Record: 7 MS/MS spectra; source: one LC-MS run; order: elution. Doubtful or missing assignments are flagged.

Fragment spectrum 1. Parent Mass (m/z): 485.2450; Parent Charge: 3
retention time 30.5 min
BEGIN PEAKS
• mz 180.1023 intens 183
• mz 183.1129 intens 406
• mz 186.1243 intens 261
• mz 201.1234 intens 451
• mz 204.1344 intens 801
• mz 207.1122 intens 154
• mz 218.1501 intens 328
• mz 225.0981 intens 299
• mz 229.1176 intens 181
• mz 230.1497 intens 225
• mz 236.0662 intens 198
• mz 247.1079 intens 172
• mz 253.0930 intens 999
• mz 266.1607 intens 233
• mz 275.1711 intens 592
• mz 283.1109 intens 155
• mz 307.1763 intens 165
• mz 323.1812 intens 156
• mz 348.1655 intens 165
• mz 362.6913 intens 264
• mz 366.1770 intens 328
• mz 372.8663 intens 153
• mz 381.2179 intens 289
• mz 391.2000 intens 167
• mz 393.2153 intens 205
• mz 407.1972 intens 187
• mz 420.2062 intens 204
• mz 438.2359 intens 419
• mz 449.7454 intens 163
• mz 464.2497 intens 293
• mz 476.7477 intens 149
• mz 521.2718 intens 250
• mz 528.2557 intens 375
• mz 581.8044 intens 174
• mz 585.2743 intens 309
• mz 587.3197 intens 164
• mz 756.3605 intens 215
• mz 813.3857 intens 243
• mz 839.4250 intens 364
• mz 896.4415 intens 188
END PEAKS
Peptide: no reliable match

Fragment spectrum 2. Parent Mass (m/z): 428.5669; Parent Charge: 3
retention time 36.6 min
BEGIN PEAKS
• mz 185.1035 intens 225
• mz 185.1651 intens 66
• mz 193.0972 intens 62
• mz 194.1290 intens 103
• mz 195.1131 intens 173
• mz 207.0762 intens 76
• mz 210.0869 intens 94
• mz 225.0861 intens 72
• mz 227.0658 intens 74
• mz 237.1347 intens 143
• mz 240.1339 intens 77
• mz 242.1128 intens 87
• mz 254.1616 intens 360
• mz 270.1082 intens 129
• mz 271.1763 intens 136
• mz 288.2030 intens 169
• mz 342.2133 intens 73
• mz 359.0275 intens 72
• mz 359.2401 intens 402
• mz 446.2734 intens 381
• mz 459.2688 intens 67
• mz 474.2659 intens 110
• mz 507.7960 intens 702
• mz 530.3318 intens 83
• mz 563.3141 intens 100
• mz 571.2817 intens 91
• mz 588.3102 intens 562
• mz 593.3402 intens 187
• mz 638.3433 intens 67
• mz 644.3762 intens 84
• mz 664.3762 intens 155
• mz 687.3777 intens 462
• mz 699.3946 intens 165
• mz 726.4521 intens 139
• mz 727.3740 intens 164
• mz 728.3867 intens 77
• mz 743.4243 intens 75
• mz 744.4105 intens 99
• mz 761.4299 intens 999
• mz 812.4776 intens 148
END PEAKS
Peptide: (+26.02)-DQPRPAFSAIR
Estimated confidence: 90%
PTMs: an acetaldehyde adduct on the N-terminus
Mass error: +0.5 ppm
Cleavages seen: 8 of 10
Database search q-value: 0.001
Protein: Complement C1q subcomponent subunit A (C1QA, P02745)
Marked peaks: 761.4299 y_7, 507.7960 y_9^2, 359.2401 y_3, 446.2734 y_4, 254.1616 internal PR, 593.3402 y_5, 288.2030 y_2, 664.3762 y_6, 271.1763 y_2-17, 270.1082 b_2, 563.3141 y_10-17^2, 744.4105 y_7-17, 242.1128 a_2, 743.4243 y_7-18, 342.2133 y_3-17, 459.2688 y_8^2

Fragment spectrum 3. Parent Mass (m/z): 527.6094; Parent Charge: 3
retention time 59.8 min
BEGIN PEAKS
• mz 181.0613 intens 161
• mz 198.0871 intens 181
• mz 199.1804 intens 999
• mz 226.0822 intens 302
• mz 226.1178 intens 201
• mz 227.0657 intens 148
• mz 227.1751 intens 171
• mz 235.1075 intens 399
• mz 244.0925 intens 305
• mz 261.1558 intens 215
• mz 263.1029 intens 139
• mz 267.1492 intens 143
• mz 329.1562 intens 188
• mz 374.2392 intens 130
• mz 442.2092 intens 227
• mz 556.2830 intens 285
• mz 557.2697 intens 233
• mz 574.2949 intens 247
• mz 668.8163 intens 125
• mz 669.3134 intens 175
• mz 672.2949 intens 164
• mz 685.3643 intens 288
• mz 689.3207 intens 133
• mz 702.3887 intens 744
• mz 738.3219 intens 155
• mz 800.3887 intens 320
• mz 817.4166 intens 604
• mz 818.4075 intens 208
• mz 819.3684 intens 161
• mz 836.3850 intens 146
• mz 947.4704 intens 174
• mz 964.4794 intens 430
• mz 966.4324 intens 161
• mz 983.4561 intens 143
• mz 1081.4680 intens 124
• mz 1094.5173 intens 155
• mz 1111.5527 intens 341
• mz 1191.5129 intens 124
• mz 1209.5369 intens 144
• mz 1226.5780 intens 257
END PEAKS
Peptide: LLQDFFN(+0.98)GRDLNK
Estimated confidence: 99%
PTMs: deamidation on N7
Mass error: +4.4 ppm
Cleavages seen: 8 of 12
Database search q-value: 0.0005
Protein: Heat shock 70 kDa protein 1A (HSPA1A, P0DMV8)
Marked peaks: 199.1804 a_2, 702.3887 y_6, 817.4166 y_7, 964.4794 y_8, 235.1075 internal DF-28, 1111.5527 y_9, 800.3887 y_7-17, 244.0925 internal QD, 685.3643 y_6-17, 556.2830 y_9^2, 1226.5780 y_10, 261.1558 y_2, 329.1562 internal N(+0.98)GR, 669.3134 y_11-17^2, 227.1751 b_2, 1094.5173 y_9-17, 263.1029 internal DF, 374.2392 y_3, 668.8163 y_11-18^2

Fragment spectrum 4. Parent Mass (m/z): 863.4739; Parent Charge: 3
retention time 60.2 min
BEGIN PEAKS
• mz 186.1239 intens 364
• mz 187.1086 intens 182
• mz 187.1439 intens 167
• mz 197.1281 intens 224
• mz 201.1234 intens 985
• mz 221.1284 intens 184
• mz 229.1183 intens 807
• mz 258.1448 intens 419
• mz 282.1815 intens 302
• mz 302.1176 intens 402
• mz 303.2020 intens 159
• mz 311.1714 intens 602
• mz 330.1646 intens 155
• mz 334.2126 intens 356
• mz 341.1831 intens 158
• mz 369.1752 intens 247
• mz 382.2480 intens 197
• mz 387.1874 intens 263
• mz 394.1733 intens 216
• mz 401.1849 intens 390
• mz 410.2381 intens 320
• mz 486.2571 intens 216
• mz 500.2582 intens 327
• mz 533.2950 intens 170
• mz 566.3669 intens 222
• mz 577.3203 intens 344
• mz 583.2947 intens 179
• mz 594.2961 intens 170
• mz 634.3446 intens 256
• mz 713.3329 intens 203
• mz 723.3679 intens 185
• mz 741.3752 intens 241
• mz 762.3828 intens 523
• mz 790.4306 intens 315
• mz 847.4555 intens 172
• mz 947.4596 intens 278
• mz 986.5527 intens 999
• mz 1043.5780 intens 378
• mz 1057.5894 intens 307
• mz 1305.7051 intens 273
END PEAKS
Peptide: VETGVLK(+57.02)PGM(+15.99)VVTFAPVNVTTEVK
Estimated confidence: 30%
Marked peaks: 986.5527 y_9, 201.1234 a_2, 229.1183 b_2, 311.1714 internal PVN, 258.1448 internal TGV, 302.1176 internal PGM(+15.99), 401.1849 internal PGM(+15.99)V, 577.3203 y_5, 410.2381 internal PVNV, 790.4306 y_7, 1057.5894 y_10, 1305.7051 y_12, 387.1874 b_4, 369.1752 b_4-18, 197.1281 internal PV, 486.2571 b_5, 330.1646 b_3

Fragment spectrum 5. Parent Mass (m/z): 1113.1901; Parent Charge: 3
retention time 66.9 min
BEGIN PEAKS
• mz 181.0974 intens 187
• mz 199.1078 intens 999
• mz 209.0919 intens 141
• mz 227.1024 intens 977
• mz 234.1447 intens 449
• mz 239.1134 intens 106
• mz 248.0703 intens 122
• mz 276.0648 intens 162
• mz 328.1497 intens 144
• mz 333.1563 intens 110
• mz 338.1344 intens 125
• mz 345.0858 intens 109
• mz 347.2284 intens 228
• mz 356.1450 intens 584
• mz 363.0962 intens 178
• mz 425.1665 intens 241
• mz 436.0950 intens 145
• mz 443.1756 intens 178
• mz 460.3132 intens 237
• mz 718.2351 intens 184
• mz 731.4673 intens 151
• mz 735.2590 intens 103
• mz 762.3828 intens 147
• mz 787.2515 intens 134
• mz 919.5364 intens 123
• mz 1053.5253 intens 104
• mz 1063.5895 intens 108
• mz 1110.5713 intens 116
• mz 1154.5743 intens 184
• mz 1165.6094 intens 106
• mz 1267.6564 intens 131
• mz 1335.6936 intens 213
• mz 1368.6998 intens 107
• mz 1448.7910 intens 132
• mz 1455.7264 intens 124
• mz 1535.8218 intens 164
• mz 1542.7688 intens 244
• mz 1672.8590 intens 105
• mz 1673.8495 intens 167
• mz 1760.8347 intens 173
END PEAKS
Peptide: (+26.02)-EAESC(+57.02)DC(+57.02)LQGFQLTHSLGGGTGSGMGTLLISK
Estimated confidence: 35%
Runners-up: (+26.02)-EAESC(+57.02)DC(+57.02)LQGFQLTHSLGGGTGSGMGTLLLSK (5%)
Marked peaks, taking the likeliest candidate: 199.1078 a_2, 227.1024 b_2, 356.1450 b_3, 234.1447 y_2, 425.1665 b_4-18, 460.3132 y_4, 347.2284 y_3, 1335.6936 y_15, 718.2351 b_6, 443.1756 b_4, 363.0962 internal SC(+57.02)D, 1673.8495 y_18+i, 1535.8218 y_17, 276.0648 internal C(+57.02)D, 731.4673 y_7, 436.0950 internal C(+57.02)DC(+57.02), 328.1497 a_3, 209.0919 b_2-18, 1448.7910 y_16, 338.1344 b_3-18, 919.5364 y_9, 248.0703 internal SC(+57.02), 333.1563 internal QGF, 345.0858 internal SC(+57.02)D-18, 1063.5895 y_11, 239.1134 internal TH, 1672.8590 y_18

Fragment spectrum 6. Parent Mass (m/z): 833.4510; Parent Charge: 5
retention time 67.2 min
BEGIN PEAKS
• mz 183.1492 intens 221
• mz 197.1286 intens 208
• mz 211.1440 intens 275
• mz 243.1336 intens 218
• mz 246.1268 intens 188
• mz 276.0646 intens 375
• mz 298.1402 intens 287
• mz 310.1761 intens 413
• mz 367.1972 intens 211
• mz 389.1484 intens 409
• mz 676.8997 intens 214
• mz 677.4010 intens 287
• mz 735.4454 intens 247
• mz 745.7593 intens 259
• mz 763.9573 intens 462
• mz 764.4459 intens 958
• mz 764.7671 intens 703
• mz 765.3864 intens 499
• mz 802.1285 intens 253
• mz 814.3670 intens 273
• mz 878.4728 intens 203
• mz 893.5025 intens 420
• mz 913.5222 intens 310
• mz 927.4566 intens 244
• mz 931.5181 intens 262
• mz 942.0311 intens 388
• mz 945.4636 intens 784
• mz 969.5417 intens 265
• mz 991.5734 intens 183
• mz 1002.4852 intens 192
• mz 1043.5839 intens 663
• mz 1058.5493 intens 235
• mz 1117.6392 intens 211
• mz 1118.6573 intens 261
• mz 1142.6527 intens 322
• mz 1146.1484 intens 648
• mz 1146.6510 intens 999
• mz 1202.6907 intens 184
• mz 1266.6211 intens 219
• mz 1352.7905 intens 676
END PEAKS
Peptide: KDGNASGTTLLEALDC(+57.02)ILPPTRPTDK(+57.02)PLRLPLQDVYK
Estimated confidence: 20%
Runners-up: KDGNASGTTLLEALDC(+57.02)ILPPTRPTDKPLRLPLQD(+57.02)VYK (5%)
Marked peaks, taking the likeliest candidate: 1146.6510 y_19^2+i, 945.4636 b_10, 1146.1484 y_19^2, 763.9573 y_12^2, 310.1761 y_2, 389.1484 internal LDC(+57.02), 814.3670 b_9-18, 931.5181 y_23^3, 802.1285 y_20^3, 927.4566 b_10-18, 1058.5493 b_11, 1202.6907 y_20^2

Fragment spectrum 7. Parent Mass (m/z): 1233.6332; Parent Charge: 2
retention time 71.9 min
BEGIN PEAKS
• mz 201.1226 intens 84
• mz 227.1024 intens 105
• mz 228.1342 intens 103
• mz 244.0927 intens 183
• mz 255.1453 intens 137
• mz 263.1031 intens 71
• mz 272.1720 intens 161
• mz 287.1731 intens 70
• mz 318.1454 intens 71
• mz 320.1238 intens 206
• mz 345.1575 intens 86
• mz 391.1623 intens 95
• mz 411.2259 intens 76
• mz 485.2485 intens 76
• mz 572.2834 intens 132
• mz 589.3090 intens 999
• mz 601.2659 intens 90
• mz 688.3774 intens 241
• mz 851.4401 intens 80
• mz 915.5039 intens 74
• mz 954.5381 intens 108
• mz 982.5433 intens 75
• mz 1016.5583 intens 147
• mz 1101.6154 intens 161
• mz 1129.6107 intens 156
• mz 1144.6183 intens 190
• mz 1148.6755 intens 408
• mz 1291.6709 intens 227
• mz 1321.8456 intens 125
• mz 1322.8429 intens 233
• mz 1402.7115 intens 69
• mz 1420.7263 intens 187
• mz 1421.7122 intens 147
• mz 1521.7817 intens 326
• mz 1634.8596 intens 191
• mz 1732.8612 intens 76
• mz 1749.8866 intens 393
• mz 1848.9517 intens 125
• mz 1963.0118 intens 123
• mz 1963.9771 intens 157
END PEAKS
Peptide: none found

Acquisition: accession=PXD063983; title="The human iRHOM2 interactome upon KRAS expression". Sampled organism(s): Homo sapiens. Recorded for this sample: material: cells (anti-HA immunoprecipitate); genotype: HA-iRhom2 wild type; treatment: GFP control; medium: DMEM high glucose with 10% FBS; extract: anti-HA pull-down, on-bead tryptic digest. Digestion was done with trypsin. MS/MS on Q Exactive, fragmentation by HCD.